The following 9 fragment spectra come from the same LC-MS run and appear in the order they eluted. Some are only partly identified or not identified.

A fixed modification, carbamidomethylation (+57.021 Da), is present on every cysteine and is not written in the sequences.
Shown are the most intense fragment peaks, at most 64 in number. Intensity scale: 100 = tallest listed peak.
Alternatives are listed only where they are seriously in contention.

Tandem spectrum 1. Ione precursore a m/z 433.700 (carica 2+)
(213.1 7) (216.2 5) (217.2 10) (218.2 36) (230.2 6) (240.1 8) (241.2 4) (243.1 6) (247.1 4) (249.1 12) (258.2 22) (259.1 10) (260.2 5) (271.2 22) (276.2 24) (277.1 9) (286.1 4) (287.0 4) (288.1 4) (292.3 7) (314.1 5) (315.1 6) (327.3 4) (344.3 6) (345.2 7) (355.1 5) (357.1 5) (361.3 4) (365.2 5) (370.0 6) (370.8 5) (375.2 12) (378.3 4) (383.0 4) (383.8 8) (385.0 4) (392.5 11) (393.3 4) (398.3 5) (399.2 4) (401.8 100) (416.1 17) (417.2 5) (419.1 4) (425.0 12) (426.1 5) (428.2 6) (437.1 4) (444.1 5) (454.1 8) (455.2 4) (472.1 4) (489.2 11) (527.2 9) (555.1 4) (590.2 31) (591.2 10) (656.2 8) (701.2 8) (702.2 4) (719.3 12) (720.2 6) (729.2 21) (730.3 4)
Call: M(+15.99)ETNVEK - very high
Stretches of unproven order: E6-K7
Fragment annotation: a2 249.1, y2-H2O 258.2, y2 276.2, y3 375.2, precursor-H2O(2+) 425.0, y4 489.2, y5 590.2, y6 719.3

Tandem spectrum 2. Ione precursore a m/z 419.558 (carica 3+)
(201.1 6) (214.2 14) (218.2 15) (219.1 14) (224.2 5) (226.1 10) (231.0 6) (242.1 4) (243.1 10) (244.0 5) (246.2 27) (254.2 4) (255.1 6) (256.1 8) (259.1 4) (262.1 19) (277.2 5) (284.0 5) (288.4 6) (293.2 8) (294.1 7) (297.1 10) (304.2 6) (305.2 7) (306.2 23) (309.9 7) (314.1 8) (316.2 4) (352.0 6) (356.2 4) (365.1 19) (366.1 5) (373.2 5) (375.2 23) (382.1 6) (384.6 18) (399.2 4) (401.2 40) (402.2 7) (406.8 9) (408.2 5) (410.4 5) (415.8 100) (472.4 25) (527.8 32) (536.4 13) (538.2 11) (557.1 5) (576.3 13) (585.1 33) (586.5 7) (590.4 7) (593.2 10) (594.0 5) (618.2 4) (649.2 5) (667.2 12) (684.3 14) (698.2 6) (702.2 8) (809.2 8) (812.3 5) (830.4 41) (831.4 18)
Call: ANQLPDRSEVK - very high
Stretches of unproven order: P5-D6, R7-S8, V10-K11
Fragment annotation: y2 246.2, b3-NH3 297.1, b3 314.1, y3 375.2, y7-H2O(2+) 406.8, y7(2+) 415.8, y8(2+) 472.4, y9(2+) 536.4, y10(2+) 593.2, y5 618.2, y7 830.4, y7 iso1 831.4

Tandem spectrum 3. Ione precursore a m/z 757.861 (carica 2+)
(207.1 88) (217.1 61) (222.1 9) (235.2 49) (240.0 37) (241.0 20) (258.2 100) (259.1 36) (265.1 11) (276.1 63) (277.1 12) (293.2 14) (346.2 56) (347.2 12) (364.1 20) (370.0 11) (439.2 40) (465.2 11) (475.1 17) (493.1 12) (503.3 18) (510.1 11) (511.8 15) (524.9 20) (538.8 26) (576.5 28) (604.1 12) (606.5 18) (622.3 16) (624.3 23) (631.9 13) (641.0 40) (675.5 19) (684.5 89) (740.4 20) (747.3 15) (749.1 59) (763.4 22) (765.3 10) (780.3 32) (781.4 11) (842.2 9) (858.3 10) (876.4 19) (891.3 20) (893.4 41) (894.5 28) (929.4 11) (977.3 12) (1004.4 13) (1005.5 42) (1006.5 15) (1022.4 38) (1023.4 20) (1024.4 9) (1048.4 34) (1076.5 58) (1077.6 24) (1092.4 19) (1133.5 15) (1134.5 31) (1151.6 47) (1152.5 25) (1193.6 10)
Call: FSEEEIRNAYEK - very high
Stretches of unproven order: E11-K12
Fragment annotation: a2 207.1, b2-H2O 217.1, b2 235.2, y2 276.1, b3-H2O 346.2, b3 364.1, y3 439.2, a4 465.2, b4-H2O 475.1, b4 493.1, y4 510.1, y8(2+) 511.8, y9(2+) 576.5, b5-H2O 604.1, b5 622.3, y5 624.3, y10(2+) 641.0, y11(2+) 684.5, precursor-H2O(2+) 749.1, y6 780.3, y6 iso1 781.4, b7 891.3, y7 893.4, y7 iso1 894.5, b8 1005.5, b8 iso1 1006.5, y8 1022.4, y8 iso1 1023.4, b9 1076.5, b9 iso1 1077.6, y9 1151.6, y9 iso1 1152.5

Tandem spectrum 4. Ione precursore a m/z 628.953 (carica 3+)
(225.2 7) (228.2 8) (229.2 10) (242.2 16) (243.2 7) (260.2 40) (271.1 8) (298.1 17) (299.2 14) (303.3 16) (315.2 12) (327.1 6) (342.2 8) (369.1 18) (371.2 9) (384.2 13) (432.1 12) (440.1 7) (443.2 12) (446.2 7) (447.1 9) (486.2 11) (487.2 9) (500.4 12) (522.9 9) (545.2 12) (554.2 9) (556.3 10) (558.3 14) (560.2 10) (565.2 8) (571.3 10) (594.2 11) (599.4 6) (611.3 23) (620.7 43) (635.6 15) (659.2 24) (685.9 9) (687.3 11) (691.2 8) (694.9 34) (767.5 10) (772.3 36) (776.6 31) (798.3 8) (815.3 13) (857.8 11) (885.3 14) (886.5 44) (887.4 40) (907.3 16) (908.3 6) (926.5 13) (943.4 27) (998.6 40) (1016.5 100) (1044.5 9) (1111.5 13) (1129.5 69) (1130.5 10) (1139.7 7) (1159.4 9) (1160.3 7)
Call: IGYYTQDHSEMNGELK - very high
Stretches of unproven order: T5-Q6, S9-E10, G13-E14, L15-K16
Fragment annotation: y2-H2O 242.2, y2 260.2, y3-H2O 371.2, y4 446.2, y9(2+) 522.9, y5 560.2, y6 691.2, y12(2+) 694.9, y13(2+) 776.6, y14(2+) 857.8, y15(2+) 886.5, y8 907.3, y8 iso1 908.3, y9 1044.5, y10 1159.4, y10 iso1 1160.3

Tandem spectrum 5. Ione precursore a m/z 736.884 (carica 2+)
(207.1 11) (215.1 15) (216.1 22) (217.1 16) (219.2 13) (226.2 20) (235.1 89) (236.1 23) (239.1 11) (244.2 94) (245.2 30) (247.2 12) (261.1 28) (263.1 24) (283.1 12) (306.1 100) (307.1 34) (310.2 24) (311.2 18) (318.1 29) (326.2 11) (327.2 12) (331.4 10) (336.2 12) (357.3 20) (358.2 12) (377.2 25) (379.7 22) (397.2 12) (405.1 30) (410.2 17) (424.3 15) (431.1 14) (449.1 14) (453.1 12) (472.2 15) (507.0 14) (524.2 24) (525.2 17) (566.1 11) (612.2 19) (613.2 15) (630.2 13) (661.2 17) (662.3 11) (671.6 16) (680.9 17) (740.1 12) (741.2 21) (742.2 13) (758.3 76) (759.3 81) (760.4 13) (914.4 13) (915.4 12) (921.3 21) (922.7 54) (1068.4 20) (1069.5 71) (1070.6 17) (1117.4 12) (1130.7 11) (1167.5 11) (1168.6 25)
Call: AAYVFYPHTIYK - very high
Stretches of unproven order: A1-Y3, T9-I10, Y11-K12
Fragment annotation: b3 306.1, y2 310.2, y6(2+) 379.7, b4 405.1, y4 524.2, y5 661.2, y6 758.3, y7 921.3, y8 1068.4, y9 1167.5

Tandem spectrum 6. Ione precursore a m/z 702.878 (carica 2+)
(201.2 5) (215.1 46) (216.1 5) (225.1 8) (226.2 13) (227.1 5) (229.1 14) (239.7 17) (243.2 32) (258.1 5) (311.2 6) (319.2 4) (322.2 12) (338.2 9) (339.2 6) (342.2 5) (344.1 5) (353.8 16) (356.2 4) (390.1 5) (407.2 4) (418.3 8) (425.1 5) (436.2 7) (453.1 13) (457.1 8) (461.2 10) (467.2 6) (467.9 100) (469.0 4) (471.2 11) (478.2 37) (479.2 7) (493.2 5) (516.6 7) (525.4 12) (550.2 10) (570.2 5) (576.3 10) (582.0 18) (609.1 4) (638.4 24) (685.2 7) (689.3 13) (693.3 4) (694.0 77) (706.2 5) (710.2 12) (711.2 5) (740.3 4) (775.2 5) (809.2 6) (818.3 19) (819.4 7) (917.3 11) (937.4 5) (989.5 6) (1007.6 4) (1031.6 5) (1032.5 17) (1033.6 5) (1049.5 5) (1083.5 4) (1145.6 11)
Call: ELLDVELDRFR - very high
Stretches of unproven order: L7-D8, F10-R11
Fragment annotation: a2 215.1, b2-H2O 225.1, b2 243.2, y2 322.2, b3-H2O 338.2, y5(2+) 353.8, b3 356.2, y6(2+) 418.3, b4-H2O 453.1, y3-NH3 461.2, y7(2+) 467.9, b4 471.2, y3 478.2, y3 iso1 479.2, y8(2+) 525.4, b5 570.2, y4-NH3 576.3, y9(2+) 582.0, y10(2+) 638.4, y5-NH3 689.3, precursor-H2O(2+) 694.0, y6-NH3 818.3, y6-NH3 iso1 819.4, y7-NH3 917.3, y8-H2O 1031.6, y8-NH3 1032.5, y8-NH3 iso1 1033.6, y8 1049.5, b9 1083.5, y9-NH3 1145.6

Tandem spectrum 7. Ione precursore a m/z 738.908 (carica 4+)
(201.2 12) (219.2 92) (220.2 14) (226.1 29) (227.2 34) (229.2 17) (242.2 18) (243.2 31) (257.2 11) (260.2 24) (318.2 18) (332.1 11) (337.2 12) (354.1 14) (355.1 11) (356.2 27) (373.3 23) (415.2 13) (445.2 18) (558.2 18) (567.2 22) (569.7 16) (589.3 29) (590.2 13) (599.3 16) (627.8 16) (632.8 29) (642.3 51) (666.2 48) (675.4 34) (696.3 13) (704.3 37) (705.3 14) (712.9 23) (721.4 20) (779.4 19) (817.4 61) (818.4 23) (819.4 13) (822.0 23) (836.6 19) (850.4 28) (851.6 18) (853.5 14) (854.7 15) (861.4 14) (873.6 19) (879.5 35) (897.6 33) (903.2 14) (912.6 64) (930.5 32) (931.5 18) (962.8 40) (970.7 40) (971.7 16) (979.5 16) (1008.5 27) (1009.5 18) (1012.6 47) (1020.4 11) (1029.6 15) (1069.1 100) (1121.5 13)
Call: AFVENKKPVFAICHGPQVLIDTDLLK - very high
Stretches of unproven order: A1-F2, E4-V9, F10-A11, I12-G15, P16-Q17, T22-D23, L25-K26
Fragment annotation: b2 219.2, y2 260.2, b3 318.2, y3-NH3 356.2, y3 373.3, y5 589.3, y5 iso1 590.2, y11(2+) 627.8, b17(3+) 642.3, y6 704.3, y6 iso1 705.3, y19(3+) or b19(3+) 712.9, y7 or b7 817.4, b15(2+) 850.4, y15(2+) 861.4, y23(3+) 879.5, y8 930.5, y8 iso1 931.5, b17(2+) 962.8, y17(2+) 970.7, y9 1029.6

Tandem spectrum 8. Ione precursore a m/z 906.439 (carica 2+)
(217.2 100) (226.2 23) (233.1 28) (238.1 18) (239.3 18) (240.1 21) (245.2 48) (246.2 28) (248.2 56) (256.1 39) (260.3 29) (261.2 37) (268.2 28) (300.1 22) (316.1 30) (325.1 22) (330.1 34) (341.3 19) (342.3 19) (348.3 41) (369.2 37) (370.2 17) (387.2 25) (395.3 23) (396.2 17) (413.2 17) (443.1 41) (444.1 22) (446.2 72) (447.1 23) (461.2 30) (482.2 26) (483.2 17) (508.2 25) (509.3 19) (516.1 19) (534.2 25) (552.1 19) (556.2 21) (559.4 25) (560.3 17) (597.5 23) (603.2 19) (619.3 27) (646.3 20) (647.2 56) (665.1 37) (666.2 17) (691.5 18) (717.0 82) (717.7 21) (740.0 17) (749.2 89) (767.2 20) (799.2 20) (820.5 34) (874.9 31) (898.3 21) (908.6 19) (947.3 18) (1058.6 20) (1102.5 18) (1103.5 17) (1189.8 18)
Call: TDVPFMTHM(+15.99)LDLFTK - moderate; or TDVPFM(+15.99)THMLDLFTK - very low
The doubt is over which residue is modified.
Fragment annotation under the best match: b2 217.2, y2 248.2, b3 316.1, y3 395.3, b4 413.2, y4 508.2, b6 691.5, y12(2+) 749.2, b9-H2O 1058.6

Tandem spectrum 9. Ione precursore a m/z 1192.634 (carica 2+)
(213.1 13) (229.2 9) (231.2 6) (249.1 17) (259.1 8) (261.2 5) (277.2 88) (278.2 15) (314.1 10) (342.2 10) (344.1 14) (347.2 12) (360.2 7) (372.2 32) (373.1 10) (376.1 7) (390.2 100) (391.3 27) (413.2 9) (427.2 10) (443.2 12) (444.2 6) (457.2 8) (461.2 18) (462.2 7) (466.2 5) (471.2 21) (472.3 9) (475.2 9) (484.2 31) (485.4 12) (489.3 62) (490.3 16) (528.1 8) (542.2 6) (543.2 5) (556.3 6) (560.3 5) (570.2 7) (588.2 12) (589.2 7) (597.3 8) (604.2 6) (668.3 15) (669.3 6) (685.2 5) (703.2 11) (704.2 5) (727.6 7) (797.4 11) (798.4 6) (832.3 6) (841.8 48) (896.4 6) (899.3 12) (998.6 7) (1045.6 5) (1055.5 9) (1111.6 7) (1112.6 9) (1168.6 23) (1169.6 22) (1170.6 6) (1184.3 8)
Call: EFIVVDPMLATGGSAVEAIHSLK - very high
Stretches of unproven order: E1-F2, P7-T11, G13-A15, S21-K23
Fragment annotation: a2 249.1, b2-H2O 259.1, b2 277.2, y3 347.2, b3-H2O 372.2, b3-H2O iso1 373.1, b3 390.2, b3 iso1 391.3, a4 461.2, y4-H2O 466.2, b4-H2O 471.2, b4-H2O iso1 472.3, y4 484.2, b4 489.3, b4 iso1 490.3, y11(2+) 556.3, a5 560.3, b5-H2O 570.2, b5 588.2, y5 597.3, y6 668.3, y6 iso1 669.3, b6-H2O 685.2, b6 703.2, b6 iso1 704.2, y7 797.4, y7 iso1 798.4, y17-H2O(2+) 832.3, y17(2+) 841.8, y8 896.4, y21-H2O(2+) 1045.6, y11 1111.6, y12 1168.6

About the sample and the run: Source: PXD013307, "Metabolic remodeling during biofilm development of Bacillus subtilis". The sample is from Bacillus subtilis subsp. subtilis NCIB 3610 = ATCC 6051 = DSM 10. Time-resolved study of metabolic remodeling during pellicle biofilm development in Bacillus subtilis, combining metabolomics, transcriptomics and proteomics. Biofilm cells were sampled at time points from 8 to 32 hours of growth; these runs are proteomic analyses of late biofilm time points. Conditions of this sample: strain: NCIB 3610; material: pellicle biofilm cells; time: 28 h. The proteins had been digested by trypsin. Ions fragmented via HCD. Low-resolution MS/MS; allow 0.5 m/z on fragment masses.